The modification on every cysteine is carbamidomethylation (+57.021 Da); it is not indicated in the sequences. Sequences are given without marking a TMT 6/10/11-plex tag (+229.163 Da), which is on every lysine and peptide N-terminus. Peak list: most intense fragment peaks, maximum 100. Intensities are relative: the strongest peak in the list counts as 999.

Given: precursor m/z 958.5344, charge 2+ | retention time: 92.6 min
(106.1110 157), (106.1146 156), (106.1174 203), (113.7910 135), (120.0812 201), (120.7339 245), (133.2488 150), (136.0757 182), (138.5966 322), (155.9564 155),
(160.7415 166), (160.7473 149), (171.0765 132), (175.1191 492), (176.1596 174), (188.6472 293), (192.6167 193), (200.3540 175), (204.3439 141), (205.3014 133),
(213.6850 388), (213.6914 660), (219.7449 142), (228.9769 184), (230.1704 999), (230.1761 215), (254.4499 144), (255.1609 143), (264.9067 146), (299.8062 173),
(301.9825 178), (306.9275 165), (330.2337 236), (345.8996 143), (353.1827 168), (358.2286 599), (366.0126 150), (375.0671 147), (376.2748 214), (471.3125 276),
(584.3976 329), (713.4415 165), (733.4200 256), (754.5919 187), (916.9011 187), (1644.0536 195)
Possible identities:
#1 QLLEQLNDTLSSVAR 90%
Matched intensity: 31%
Bonds covered: 6 of 14
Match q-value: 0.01
Stretches of unproven order: Q5-D8, T9-A14
Assigned peaks: 175.12 (y1 +R), 733.42 (y7), 358.23 (b1 +Q), 471.31 (b2 +L), 584.40 (b3 +L), 713.44 (b4 +E), 330.23 (a1), 230.17 (whole tag)

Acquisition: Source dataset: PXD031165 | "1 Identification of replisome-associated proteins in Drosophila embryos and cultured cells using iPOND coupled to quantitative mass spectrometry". The sample was prepared from Drosophila melanogaster. Sample conditions: material: whole embryos; time: 3-5 h after egg laying (post-MZT); extract: iPOND streptavidin pull-down of EdU-labelled nascent chromatin; multiplexed conditions: EdU pulse and thymidine chase replicates. Protein digestion was performed with trypsin. Method used for fragmentation: HCD.